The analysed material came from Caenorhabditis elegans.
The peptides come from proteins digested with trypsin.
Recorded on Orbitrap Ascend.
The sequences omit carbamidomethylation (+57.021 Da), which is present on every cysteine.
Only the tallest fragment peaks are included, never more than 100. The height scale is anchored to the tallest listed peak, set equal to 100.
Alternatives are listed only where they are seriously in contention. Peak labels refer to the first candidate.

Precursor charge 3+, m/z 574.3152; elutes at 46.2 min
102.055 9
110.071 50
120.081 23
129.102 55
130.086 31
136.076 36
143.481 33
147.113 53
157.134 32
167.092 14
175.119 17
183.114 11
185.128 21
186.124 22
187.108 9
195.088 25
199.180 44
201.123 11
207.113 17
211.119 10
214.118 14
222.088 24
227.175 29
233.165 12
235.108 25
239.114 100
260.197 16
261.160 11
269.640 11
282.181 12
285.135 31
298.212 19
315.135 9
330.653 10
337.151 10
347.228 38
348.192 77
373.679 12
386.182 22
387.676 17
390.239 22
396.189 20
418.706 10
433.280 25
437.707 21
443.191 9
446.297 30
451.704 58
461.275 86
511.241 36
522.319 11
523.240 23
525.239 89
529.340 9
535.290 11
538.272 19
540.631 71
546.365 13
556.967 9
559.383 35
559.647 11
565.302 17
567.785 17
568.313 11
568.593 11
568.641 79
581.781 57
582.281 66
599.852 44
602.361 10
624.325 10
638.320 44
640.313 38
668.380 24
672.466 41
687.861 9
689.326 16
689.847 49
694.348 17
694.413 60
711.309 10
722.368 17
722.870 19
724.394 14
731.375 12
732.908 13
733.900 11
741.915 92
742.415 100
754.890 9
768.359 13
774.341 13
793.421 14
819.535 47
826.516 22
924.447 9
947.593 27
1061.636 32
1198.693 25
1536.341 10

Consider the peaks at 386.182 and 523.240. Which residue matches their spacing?
Delta = 137.058; match: histidine (H) (residue mass 137.059).

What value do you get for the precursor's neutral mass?
It comes to 1719.924 Da, via (m/z − 1.00728) × 3.

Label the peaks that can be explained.
147.113 (y1 +K), 260.197 (y2 +L), 347.228 (y3 +S), 446.297 (y4 +V), 559.383 (y5 +I), 672.466 (y6 +I), 819.535 (y7 +F), 947.593 (y8 +Q), 1061.636 (y9 +N), 1198.693 (y10 +H), 599.852 (y10^2+), 668.380 (y11^2+ +H), 741.915 (y12^2+ +F), 540.631 (y13^3+ +H), 239.114 (b2 +TH), 386.182 (b3 +F), 523.240 (b4 +H), 330.653 (b5^2+ +H), 774.341 (b6 +N), 387.676 (b6^2+), 451.704 (b7^2+ +Q), 525.239 (b8^2+ +F), 581.781 (b9^2+ +I), 638.320 (b10^2+ +I), 687.861 (b11^2+ +V), 731.375 (b12^2+ +S), 129.102 (y1-H2O), 130.086 (y1-NH3), 522.319 (y9-H2O^2+), 732.908 (y12-H2O^2+), 443.191 (b7-NH3^2+), 722.368 (b12-H2O^2+), 211.119 (a2), 568.313 (parent-H2O^3+), 568.641 (parent-NH3^3+), 183.114 (SL-H2O internal), 187.108 (VS internal), 199.180 (II-CO internal), 201.123 (SL internal), 227.175 (II internal), 233.165 (FI-CO internal), 261.160 (FI internal), 285.135 (HF internal), 110.071 (immonium H), 120.081 (immonium F), 582.281 (b9^2+ M+1), 722.870 (b12-H2O^2+ M+1), 742.415 (y12^2+ M+1)

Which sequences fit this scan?
THFHHNQFIIVSLK
Match confidence: secure, 99%
Competing matches: none in contention